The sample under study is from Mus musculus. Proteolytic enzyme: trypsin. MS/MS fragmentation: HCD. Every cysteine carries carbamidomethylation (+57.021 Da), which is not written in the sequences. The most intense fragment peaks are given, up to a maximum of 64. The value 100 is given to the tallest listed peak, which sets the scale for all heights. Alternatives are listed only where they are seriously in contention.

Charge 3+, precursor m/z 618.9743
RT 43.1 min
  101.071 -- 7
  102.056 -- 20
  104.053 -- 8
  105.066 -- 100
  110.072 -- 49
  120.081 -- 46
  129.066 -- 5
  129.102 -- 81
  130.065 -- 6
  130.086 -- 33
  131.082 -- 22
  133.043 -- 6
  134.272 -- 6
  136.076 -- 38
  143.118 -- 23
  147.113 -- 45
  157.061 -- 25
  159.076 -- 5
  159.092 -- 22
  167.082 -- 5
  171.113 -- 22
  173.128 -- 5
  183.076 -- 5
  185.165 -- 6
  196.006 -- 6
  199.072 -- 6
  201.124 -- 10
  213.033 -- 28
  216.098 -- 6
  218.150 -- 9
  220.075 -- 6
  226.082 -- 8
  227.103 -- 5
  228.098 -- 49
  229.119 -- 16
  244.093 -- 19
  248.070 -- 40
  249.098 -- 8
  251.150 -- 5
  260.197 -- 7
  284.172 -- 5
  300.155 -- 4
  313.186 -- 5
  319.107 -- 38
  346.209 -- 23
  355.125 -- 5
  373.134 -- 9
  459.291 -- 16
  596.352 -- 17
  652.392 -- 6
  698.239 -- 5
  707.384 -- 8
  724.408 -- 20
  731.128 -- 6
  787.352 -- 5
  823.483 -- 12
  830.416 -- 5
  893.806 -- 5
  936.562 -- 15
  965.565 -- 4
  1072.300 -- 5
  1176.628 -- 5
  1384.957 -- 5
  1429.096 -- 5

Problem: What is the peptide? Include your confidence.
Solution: SCAVENEELVQHLGAAK [secure, 99%]

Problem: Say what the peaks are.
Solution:
ion	m/z
y1 +K	147.113
y2 +A	218.150
y4 +GA	346.209
y5 +L	459.291
y6 +H	596.352
y7 +Q	724.408
y8 +V	823.483
y9 +L	936.562
b2 +SC	248.070
b3 +A	319.107
y1-H2O	129.102
y1-NH3	130.086
y2-NH3	201.124
y7-NH3	707.384
y11-H2O	1176.628
a2	220.075
AVE internal	300.155
LGAA internal	313.186
ENE-H2O internal	355.125
ENE internal	373.134
imm(Q)	101.071
imm(E)	102.056
imm(H)	110.072
imm(C(cam))	133.043